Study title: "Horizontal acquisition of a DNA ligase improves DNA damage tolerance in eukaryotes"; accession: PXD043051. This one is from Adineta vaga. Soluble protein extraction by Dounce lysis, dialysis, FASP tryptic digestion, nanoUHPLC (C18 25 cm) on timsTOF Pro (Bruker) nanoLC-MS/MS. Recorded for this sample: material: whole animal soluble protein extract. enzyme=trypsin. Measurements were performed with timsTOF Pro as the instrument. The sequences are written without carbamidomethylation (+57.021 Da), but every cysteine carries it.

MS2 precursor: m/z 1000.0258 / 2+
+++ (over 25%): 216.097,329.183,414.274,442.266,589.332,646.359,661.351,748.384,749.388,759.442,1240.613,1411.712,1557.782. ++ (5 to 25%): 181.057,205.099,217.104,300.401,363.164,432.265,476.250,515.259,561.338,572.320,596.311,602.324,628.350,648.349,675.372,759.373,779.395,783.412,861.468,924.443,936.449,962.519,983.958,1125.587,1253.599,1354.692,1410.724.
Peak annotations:
  661.351 y6
  748.384 y7 +S
  861.468 y8 +I
  962.519 y9 +T
  1125.587 y10 +Y
  1240.613 y11 +D
  1410.724 y13 +GI
  1557.782 y14 +F
  779.395 y14++
  216.097 b2 +SQ
  329.183 b3 +L
  442.266 b4 +I
  589.332 b5 +F
  646.359 b6 +G
  759.442 b7 +I
  628.350 b6-H2O
  414.274 a4
  561.338 a5
  205.099 int. FG
Proposed sequence: SQLIFGIDYTISNLETGK (confidence 0.99)
Precursor error: +3.0 ppm; Explained intensity: 68%; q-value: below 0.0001; Neutral mass: 1998.037 Da; Residues the ladder does not order: S1-Q2, N13-K18